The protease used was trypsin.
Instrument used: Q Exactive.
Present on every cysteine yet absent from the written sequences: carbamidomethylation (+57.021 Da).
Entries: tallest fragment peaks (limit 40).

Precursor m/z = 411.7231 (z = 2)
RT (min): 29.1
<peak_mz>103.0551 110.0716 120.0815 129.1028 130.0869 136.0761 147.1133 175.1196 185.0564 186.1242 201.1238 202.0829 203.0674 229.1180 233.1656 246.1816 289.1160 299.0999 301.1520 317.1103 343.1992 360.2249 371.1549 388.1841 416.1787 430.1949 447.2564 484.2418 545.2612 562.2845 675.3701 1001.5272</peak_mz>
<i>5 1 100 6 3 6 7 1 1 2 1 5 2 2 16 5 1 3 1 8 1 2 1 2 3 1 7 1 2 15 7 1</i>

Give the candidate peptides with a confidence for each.
FDSIVNK (fairly high, 85%) or none of these (very low, 15%)

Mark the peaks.
- 120.0815: imm(F)
- 562.2845: b5
- 675.3701: y6
- 147.1133: y1
- 129.1028: y1-18
- 130.0869: y1-17
- 360.2249: y3
- 203.0674: internal DS
- 185.0564: internal DS-18
- 343.1992: y3-17
- 201.1238: internal SI

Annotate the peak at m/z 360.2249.
The ion y3 accounts for m/z 360.2249: the last 3 residues (VNK), charge 1+.